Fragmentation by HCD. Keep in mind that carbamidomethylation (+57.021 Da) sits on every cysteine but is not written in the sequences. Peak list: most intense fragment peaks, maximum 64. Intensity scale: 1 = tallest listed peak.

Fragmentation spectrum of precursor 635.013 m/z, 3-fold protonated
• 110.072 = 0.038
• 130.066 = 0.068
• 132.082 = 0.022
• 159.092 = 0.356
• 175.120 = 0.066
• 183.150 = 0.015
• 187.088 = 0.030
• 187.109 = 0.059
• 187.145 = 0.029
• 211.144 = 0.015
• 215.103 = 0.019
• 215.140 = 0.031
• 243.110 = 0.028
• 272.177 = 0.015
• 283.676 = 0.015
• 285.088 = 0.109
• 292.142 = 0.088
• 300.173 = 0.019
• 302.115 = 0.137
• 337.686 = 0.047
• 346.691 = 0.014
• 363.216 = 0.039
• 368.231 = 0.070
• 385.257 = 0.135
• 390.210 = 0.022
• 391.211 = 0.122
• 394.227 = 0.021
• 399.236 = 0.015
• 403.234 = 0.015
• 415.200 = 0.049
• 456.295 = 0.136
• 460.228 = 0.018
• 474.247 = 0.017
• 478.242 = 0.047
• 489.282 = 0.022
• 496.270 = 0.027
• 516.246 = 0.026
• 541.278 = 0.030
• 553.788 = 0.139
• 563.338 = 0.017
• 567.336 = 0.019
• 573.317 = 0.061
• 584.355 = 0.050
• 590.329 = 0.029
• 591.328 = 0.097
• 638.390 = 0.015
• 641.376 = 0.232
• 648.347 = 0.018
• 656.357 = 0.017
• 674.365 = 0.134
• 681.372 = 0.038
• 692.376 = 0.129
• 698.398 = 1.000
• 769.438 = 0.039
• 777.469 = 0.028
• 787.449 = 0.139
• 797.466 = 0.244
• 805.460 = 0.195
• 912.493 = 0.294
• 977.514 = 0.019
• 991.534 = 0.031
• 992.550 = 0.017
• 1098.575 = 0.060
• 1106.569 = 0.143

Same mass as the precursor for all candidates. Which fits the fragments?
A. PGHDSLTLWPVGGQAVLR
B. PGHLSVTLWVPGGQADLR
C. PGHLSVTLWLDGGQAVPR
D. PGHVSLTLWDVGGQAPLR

Choice D, PGHVSLTLWDVGGQAPLR. Matched ions (b and y): 2 for A, 11 for B, 12 for C and 22 for D.

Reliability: 0.99
Fragment assignments:
ion	m/z
imm(H)	110.072
imm(W)	159.092
y1	175.120
internal-PL-CO	183.150
internal-VS	187.109
internal-LT-CO	187.145
internal-PL	211.144
internal-DV	215.103
internal-LT	215.140
internal-GGQ	243.110
internal-LW-CO	272.177
b3	292.142
internal-LW	300.173
internal-WD	302.115
b7-H2O(2+)	337.686
b7(2+)	346.691
a4	363.216
y3-NH3	368.231
y3	385.257
b4	391.211
b8-H2O(2+)	394.227
y8(2+)	399.236
b8(2+)	403.234
internal-LWD	415.200
y4	456.295
b5-H2O	460.228
b5	478.242
b9(2+)	496.270
internal-TLWD	516.246
y10-NH3(2+)	541.278
b10(2+)	553.788
b6-H2O	573.317
y5	584.355
b6	591.328
y6	641.376
y12-NH3(2+)	648.347
b7-H2O	674.365
y7-NH3	681.372
b7	692.376
y7	698.398
a8	777.469
b8-H2O	787.449
y8	797.466
b8	805.460
y9	912.493
b9	991.534
y10	1098.575
b10	1106.569